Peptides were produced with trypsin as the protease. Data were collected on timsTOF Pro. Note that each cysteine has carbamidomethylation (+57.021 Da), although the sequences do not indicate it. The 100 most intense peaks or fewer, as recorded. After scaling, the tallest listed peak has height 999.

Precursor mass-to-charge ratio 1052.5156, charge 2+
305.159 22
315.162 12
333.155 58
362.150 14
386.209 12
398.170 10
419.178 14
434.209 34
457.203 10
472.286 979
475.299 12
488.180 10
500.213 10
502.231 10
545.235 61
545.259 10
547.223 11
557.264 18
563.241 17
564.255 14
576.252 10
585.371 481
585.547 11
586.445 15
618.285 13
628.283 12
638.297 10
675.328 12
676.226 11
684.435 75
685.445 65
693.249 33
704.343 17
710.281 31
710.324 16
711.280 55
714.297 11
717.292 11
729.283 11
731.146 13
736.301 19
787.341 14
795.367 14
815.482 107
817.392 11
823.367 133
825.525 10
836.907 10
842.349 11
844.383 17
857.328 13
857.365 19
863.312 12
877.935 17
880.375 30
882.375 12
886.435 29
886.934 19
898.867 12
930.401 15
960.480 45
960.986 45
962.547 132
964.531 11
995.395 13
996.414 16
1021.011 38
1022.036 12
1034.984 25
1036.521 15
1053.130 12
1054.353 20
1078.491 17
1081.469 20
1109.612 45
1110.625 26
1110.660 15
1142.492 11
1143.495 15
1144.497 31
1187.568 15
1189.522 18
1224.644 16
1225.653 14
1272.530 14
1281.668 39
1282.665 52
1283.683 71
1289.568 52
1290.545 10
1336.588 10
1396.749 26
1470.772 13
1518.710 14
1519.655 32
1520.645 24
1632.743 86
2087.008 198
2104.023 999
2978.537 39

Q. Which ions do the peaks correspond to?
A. a3 (305.159) | b3 (333.155) | b4 (434.209) | y4 (472.286) | b5-H2O (545.235) | b5 (563.241) | y5 (585.371) | y6 (684.435) | b6-NH3 (693.249) | b6 (710.281) | a7 (795.367) | y7 (815.482) | b7 (823.367) | y15-NH3++ (877.935) | b8 (880.375) | y15++ (886.435) | y15++ iso1 (886.934) | y8 (962.547) | b9 (995.395) | y9 (1109.612) | y9 iso1 (1110.625) | b10 (1142.492) | b10 iso1 (1143.495) | y10 (1224.644) | y10 iso1 (1225.653) | b11-NH3 (1272.530) | y11 (1281.668) | y11 iso1 (1282.665) | b11 (1289.568) | b13 (1519.655) | b13 iso1 (1520.645) | b14 (1632.743) | p (2104.023)

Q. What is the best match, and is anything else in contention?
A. NAFTEM[Oxidation]LGDFFMVIPSIR
Confidence: 99%

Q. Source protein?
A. Carboxylic ester hydrolase (A0A8C1IEV1, Cyprinus carpio), residues 400 to 417; it is shared, with other genes numbering 3.

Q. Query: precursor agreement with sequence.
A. The expected m/z is 1052.5157, making the error -0.1 ppm.

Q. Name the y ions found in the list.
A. y4, y5, y6, y7, y8, y9, y10, y11 and y15.

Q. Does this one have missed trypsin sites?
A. Zero missed sites.